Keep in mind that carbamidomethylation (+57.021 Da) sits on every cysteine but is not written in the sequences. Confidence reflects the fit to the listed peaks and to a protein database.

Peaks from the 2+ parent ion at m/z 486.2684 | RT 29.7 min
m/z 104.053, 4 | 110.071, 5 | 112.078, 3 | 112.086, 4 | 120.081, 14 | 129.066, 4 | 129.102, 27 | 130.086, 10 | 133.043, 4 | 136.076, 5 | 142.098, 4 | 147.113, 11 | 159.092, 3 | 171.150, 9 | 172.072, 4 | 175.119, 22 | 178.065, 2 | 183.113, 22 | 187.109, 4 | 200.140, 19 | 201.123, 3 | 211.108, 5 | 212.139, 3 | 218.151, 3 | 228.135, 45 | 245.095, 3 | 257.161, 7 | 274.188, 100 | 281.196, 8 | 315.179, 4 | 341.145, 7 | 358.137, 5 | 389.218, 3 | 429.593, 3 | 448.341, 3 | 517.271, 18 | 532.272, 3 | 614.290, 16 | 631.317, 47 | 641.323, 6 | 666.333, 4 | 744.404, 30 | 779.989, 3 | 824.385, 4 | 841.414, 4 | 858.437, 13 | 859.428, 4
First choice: ININGADVR
Chance of being right: 99%
Modified residues: none
Formula: C40H70N14O14
Calculated monoisotopic mass: 970.5196 Da
Bonds covered: 7 of 8
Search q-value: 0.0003
Source protein: Hydrogenase, Fe-only (TPE_0919, S5ZTE2)
Location: 463-471
Precursor neutral mass: 970.522 Da
Ions assigned: 112.086 is Imm-R-NH3, 129.066 is GA internal, 172.072 is NG internal, 175.119 is y1+, 200.140 is a2+, 211.108 is b2-NH3+, 228.135 is b2+, 257.161 is y2-NH3+, 274.188 is y2+, 358.137 is NGAD internal, 389.218 is y3+, 517.271 is y5+, 614.290 is y6-NH3+, 631.317 is y6+, 744.404 is y7+, 841.414 is y8-NH3+, 858.437 is y8+

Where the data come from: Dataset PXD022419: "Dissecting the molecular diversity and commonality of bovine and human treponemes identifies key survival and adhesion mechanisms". Conditions of this sample: organism: Treponema pedis; material: cell pellet. Protein digestion was performed with trypsin. Instrument of acquisition: Q Exactive.